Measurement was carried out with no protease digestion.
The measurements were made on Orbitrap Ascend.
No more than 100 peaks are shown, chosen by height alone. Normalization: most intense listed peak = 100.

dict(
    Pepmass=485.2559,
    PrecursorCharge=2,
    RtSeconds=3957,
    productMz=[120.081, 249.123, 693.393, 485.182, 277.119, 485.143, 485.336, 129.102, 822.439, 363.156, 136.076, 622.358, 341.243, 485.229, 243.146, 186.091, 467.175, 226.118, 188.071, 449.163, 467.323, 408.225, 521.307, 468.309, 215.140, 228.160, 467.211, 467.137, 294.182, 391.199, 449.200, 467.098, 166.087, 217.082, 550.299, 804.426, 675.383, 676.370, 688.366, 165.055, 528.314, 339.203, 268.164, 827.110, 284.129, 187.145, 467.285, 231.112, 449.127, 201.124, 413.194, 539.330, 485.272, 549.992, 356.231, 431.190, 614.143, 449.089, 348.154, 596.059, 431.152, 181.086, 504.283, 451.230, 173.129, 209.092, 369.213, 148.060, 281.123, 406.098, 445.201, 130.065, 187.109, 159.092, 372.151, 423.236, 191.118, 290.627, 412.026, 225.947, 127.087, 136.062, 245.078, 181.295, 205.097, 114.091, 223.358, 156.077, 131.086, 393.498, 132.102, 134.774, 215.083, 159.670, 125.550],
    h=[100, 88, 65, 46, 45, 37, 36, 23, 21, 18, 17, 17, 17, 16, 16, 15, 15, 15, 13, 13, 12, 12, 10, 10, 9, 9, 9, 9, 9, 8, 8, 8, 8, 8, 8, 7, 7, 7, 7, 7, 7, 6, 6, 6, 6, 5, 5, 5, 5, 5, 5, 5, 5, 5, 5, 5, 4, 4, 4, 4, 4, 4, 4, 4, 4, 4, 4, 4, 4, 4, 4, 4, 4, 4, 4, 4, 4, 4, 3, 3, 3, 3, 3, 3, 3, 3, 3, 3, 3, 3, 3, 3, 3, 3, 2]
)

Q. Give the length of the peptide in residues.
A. Residue count: 8.

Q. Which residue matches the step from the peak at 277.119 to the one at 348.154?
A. The spacing comes out at 71.035. That corresponds to alanine (A), residue mass 71.037.

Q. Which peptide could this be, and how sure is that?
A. {"FEATINKF": "99%"}

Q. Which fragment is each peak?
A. 120.081 is immonium F; 166.087 is y1; 187.145 is internal-TI-28; 215.140 is internal-TI; 243.146 is internal-NK; 249.123 is a2; 277.119 is b2; 294.182 is y2; 348.154 is b3; 356.231 is internal-INK; 391.199 is y3-17; 408.225 is y3; 431.190 is b4-18; 449.200 is b4; 504.283 is y4-17; 521.307 is y4; 622.358 is y5; 675.383 is y6-18; 676.370 is y6-17; 693.393 is y6; 804.426 is b7; 822.439 is y7

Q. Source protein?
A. Gamma-tubulin complex component 2 (TUBGCP2, Q9BSJ2), residues 818 to 825.

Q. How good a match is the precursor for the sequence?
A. The theoretical value, m/z 485.2556, yields a relative error of +0.5 ppm.

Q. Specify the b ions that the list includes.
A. b2, b3, b4 and b7.